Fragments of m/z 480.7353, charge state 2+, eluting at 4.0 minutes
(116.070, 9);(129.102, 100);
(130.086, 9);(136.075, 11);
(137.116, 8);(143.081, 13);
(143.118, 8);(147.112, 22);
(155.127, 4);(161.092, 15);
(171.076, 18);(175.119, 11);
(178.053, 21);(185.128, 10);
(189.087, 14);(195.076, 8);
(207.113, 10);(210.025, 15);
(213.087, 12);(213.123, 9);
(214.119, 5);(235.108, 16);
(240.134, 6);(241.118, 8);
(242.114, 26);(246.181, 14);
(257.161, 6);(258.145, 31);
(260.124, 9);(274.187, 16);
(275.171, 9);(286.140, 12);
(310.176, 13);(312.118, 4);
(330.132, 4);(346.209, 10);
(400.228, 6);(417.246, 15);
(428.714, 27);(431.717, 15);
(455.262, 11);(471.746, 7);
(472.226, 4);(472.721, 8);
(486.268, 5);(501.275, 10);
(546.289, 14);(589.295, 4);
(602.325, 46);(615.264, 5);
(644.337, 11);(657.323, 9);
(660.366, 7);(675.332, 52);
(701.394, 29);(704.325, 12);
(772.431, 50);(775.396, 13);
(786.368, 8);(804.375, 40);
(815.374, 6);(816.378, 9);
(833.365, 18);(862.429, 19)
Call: [+57.0215]-VEEEAAQK
Confidence: fairly confident
Monoisotopic mass: 959.4560 Da
Precursor mass error: +0.1 ppm
Intensity explained: 36%
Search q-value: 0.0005
From protein: Myosin-9 (MYH9, P35579)
Position in protein: 1092-1099
Protein's organism: Homo sapiens
Order not shown by the fragments: none
Assignments: 129.102 (a1); 675.332 (y6); 804.375 (y7); 258.145 (a2); 147.112 (y1); 417.246 (y4); 546.289 (y5); 286.140 (b2); 346.209 (y3); 275.171 (y2); 657.323 (y6-H2O); 130.086 (y1-NH3); 786.368 (y7-H2O); 257.161 (y2-H2O); 615.264 (b5); 330.132 (internal EEA); 312.118 (internal EEA-H2O); 472.226 (p-NH3++)

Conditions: Sample organism: Homo sapiens. Conditions of this sample: strain: PC-3; material: cells; extract: streptavidin pull-down of APEX-biotinylated proteins; silac mix: light empty-vector APEX control and heavy APEX-G3BP1. The sample was digested using trypsin. Acquired on Orbitrap Fusion Lumos with HCD.